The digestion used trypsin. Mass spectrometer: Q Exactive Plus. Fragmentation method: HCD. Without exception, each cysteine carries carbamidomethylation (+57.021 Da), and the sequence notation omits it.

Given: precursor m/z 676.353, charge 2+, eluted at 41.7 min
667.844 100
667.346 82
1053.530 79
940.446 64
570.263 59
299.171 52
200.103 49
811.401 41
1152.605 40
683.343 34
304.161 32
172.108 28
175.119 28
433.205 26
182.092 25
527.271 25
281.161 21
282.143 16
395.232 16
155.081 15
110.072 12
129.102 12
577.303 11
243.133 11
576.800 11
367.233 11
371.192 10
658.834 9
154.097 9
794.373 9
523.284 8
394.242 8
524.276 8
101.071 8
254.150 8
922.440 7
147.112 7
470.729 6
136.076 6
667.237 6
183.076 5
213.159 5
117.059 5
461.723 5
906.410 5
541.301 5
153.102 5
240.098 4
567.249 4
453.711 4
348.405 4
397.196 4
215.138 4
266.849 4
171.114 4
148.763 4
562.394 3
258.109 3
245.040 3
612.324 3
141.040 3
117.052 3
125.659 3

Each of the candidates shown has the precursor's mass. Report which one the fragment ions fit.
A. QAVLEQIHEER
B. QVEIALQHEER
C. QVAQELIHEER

Option A. Matching the b and y ions to the spectrum gives 16 for A, 7 for B and 9 for C.

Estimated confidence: 99%
Fragment assignments:
p-NH3++	667.844
p-H2O++	667.346
y8	1053.530
y7	940.446
y4	570.263
b3	299.171
b2	200.103
y6	811.401
y9	1152.605
y5	683.343
y2	304.161
a2	172.108
y1	175.119
y3	433.205
b2-H2O	182.092
y8++	527.271
b3-H2O	281.161
b3-NH3	282.143
b4-NH3	395.232
imm H	110.072
y9++ iso1	577.303
int LE	243.133
y9++	576.800
int LEQ	371.192
y6-NH3	794.373
b5-H2O	523.284
b4-H2O	394.242
b5-NH3	524.276
a1	101.071
y7-H2O	922.440
y7++	470.729
b2-NH3	183.076
int VL	213.159
y7-H2O++	461.723
b5	541.301
int EQ-H2O	240.098
y6-H2O++	397.196
int LE-CO	215.138
int AV	171.114
int EQ	258.109
y10++	612.324